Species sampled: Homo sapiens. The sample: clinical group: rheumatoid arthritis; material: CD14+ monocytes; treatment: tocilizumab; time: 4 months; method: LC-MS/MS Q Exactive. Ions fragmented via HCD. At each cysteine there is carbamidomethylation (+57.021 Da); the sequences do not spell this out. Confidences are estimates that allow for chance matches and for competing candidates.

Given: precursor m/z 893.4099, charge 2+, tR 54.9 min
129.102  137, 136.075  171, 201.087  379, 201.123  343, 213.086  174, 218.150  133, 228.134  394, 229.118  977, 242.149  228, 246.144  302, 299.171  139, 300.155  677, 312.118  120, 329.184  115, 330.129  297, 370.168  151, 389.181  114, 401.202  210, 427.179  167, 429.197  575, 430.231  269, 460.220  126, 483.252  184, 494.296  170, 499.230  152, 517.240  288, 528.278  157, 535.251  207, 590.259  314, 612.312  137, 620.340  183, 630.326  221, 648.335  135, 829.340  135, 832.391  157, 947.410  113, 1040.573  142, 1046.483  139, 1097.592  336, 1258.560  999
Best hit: VEAEVPDVDLECPDAK
Posterior probability: 0.99
Close rivals: none found
Mods: only the fixed ones; Calculated mass: 1784.8138 Da; Bonds covered: 10 of 15; Species: Homo sapiens; Order not fixed by the main ion series: V1-E2, P6-D7, L10-E11, P13-D14, A15-K16
Labelled peaks:
129.102 y1-H2O
201.087 int(EA)
201.123 a2
213.086 int(PD)
218.150 y2
229.118 b2
300.155 b3
312.118 int(EAE-H2O)
330.129 int(EAE)
401.202 a4
427.179 int(PDVD)
429.197 b4
430.231 y4
590.259 y5
832.391 y7
947.410 y8
1046.483 y9
1258.560 y11